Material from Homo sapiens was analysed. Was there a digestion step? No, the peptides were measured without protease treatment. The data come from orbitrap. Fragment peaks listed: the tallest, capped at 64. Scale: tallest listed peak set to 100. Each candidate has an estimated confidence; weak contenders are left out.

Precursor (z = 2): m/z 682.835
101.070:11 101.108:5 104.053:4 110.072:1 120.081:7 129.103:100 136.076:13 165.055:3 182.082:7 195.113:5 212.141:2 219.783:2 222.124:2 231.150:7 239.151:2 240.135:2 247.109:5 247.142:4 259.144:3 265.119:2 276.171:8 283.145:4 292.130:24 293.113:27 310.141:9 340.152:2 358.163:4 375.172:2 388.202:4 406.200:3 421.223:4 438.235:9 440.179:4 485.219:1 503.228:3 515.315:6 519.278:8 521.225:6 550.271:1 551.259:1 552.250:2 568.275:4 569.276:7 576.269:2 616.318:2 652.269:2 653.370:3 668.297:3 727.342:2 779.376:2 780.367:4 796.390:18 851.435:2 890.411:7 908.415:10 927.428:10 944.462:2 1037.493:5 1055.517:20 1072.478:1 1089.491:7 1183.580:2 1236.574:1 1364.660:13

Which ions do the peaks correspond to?
* 182.082 = y1+ +Y
* 310.141 = y2+ +Q
* 438.235 = y3+ +K
* 569.276 = y4+ +M
* 1089.491 = y8+
* 1236.574 = y9+ +F
* 276.171 = b2+ +KF
* 568.275 = b4+ +YE
* 796.390 = b6+ +ID
* 927.428 = b7+ +M
* 1055.517 = b8+ +K
* 1183.580 = b9+ +Q
* 292.130 = y2-H2O+
* 293.113 = y2-NH3+
* 552.250 = y4-NH3+
* 780.367 = y6-NH3+
* 908.415 = y7-H2O+
* 1072.478 = y8-NH3+
* 259.144 = b2-NH3+
* 421.223 = b3-H2O+
* 550.271 = b4-H2O+
* 551.259 = b4-NH3+
* 101.108 = a1+
* 1364.660 = prec+
* 340.152 = internal EID-H2O
* 358.163 = internal EID
* 375.172 = internal DMK
* 388.202 = internal MKQ
* 406.200 = internal YEI
* 440.179 = internal FYE
* 503.228 = internal DMKQ
* 521.225 = internal YEID
* 101.070 = Q immonium
* 104.053 = M immonium
* 120.081 = F immonium
* 136.076 = Y immonium

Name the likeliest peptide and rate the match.
KFYEIDMKQY
ID confidence: very strong

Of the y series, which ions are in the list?
y1, y2, y3, y4, y8 and y9.

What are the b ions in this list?
b2, b4, b6, b7, b8 and b9.

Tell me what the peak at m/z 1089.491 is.
m/z 1089.491 is labelled y8+, which refers to the last 8 residues (YEIDMKQY), charge 1+.

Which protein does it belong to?
Citron Rho-interacting kinase (CIT, O14578), residues 1750 to 1759.